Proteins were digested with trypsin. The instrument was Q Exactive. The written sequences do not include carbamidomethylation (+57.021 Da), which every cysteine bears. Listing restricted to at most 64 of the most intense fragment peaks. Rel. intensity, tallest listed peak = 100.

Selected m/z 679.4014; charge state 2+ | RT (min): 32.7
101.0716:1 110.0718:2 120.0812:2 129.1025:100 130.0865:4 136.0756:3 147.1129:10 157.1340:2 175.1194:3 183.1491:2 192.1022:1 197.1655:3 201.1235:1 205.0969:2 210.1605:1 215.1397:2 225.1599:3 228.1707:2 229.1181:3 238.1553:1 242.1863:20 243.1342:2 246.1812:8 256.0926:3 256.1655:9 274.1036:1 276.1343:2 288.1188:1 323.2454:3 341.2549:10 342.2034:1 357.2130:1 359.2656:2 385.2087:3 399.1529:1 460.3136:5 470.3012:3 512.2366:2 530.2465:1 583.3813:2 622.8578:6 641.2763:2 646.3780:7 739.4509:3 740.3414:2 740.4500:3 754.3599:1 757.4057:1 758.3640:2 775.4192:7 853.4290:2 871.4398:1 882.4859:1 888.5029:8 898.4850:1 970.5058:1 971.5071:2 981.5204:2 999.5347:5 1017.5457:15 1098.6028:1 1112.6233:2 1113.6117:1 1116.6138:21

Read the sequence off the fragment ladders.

Precursor (2+) at m/z 679.4014: neutral mass 1356.788 Da.

y series, read from the C-terminus, beginning at water plus a proton (19.018):
y1 147.1129: +128.0951 = K
y2 246.1812: +99.0683 = V
y3 359.2656: +113.0844 = L/I
y4 460.3136: +101.0480 = T
y? 646.3780: +186.0644 = a gap that fits W, or A + D, or E + G (order open)
y? 775.4192: +129.0412 = E
y? 888.5029: +113.0837 = L/I
y? 1017.5457: +129.0428 = E
y? 1116.6138: +99.0681 = V
Beyond the last y ion, up to the whole peptide (MH+): 241.18 = a gap that fits K + L/I (order open)

b ladder, starting at 1.007 for a proton, read from the N-terminus:
b2 242.1863: +241.1790 = a gap that fits K + L/I (order open)
b3 341.2549: +99.0686 = V
b4 470.3012: +129.0463 = E
b5 583.3813: +113.0801 = L/I
b? 898.4850: +315.1037 = a gap that fits E + W (order open)
b? 999.5347: +101.0497 = T
b? 1112.6233: +113.0886 = L/I
What remains between the final b ion and the whole peptide (MH+, less water)? 227.16 = a gap that fits K + V (order open)

From these steps alone: [gap 241.1790]VELE[gap 186.0644]TLVK. I and L are not distinguished.

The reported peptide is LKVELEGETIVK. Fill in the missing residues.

241.1790 Da is LK, whose residues add up to 241.179.
186.0644 Da is GE, whose residues add up to 186.064.
The whole peptide comes to 1356.786 Da, against 1356.788 measured.

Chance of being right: 0.99
Ions assigned: 147.1129 [y1], 246.1812 [y2], 359.2656 [y3], 460.3136 [y4], 646.3780 [y6], 775.4192 [y7], 888.5029 [y8], 1017.5457 [y9], 1116.6138 [y10], 622.8578 [y11^2+], 242.1863 [b2], 341.2549 [b3], 470.3012 [b4], 583.3813 [b5], 898.4850 [b8], 999.5347 [b9], 1112.6233 [b10], 129.1025 [y1-H2O], 130.0865 [y1-NH3], 228.1707 [y2-H2O], 757.4057 [y7-H2O], 1098.6028 [y10-H2O], 225.1599 [b2-NH3], 323.2454 [b3-H2O], 981.5204 [b9-H2O], 201.1235 [int. VE-CO], 215.1397 [int. TI], 229.1181 [int. VE], 243.1342 [int. EL], 288.1188 [int. GET], 342.2034 [int. VEL], 357.2130 [int. KVE]